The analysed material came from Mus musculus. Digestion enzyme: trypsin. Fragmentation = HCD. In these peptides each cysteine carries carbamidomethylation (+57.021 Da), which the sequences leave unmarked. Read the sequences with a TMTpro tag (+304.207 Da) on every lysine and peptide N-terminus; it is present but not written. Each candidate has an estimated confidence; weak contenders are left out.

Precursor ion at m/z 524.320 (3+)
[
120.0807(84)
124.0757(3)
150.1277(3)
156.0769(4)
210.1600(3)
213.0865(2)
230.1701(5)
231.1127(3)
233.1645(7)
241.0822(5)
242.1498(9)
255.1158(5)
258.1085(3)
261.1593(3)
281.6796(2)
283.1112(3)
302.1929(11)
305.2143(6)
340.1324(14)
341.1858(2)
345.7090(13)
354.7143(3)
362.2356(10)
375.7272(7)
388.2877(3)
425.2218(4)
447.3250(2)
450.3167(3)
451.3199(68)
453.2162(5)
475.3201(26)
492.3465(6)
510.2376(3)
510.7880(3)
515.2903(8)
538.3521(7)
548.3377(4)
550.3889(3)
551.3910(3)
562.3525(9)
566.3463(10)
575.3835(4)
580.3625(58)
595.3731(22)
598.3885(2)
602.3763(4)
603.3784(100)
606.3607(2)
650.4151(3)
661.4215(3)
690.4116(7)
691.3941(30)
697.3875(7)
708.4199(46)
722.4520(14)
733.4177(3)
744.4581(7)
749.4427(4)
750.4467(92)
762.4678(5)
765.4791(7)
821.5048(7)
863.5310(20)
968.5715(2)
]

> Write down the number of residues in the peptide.
8 residues in total.

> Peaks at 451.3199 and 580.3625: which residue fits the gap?
That is a gap of 129.0426, so it matches glutamate (E) (residue mass 129.0426).

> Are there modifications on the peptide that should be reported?
None to report.

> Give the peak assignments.
603.38 (b3), 750.45 (b4), 120.08 (F immonium), 451.32 (y1), 580.36 (y2), 708.42 (y3), 691.39 (y3-17), 475.32 (b2), 863.53 (b5), 722.45 (a4), 345.71 (y3-18^2), 362.24 (b1), 562.35 (y2-18), 242.15 (internal-IQ), 690.41 (y3-18), 233.16 (internal-FL-28), 821.50 (y4), 305.21 (intact tag), 575.38 (a3), 258.11 (internal-QE), 733.42 (b4-17), 261.16 (internal-FL), 354.71 (y3^2), 281.68 (y2-18^2), 447.33 (a2), 968.57 (y5)

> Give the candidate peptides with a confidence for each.
GIQFLQEK
Probability: 99%
Other contenders: none

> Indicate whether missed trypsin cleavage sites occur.
None.

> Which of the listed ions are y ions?
y1, y2, y3, y4 and y5.